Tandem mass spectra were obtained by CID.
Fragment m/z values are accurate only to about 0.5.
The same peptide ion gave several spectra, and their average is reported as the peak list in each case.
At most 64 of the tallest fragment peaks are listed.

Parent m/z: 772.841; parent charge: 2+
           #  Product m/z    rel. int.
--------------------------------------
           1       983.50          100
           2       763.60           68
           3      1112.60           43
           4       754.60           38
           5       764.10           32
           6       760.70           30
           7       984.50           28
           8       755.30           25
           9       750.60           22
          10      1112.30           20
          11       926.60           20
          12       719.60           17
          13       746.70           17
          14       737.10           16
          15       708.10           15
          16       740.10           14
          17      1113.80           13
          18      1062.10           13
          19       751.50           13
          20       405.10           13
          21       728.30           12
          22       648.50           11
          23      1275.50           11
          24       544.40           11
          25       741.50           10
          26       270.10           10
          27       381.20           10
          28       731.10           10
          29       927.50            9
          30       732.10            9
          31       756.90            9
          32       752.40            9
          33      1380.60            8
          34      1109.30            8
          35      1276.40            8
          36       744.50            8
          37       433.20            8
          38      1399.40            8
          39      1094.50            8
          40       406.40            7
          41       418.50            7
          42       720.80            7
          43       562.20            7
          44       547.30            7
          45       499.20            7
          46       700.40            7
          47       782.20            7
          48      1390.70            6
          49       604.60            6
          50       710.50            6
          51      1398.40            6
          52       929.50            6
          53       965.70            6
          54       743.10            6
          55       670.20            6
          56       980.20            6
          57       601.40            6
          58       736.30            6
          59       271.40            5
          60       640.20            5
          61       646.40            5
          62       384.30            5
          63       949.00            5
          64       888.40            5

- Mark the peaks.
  {"y4": 418.50, "y5": 547.30, "y6": 648.50, "y7": 763.60, "y8": 926.60, "y9": 983.50, "y10": 1112.60, "y11": 1275.50, "y12": 1390.70, "y13^2": 744.50, "b3": 270.10, "b4": 433.20, "b5": 562.20, "b7": 782.20, "y9-H2O": 965.70, "y10-H2O": 1094.50, "b5-H2O": 544.40, "b6-H2O": 601.40, "b13-H2O": 1380.60, "prec-H2O^2": 764.10, "y8+i": 927.50, "y9+i": 984.50, "y11+i": 1276.40}

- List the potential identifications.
  GPDYEGYDTESALK
Probability correct: 99%
Runners-up: none in contention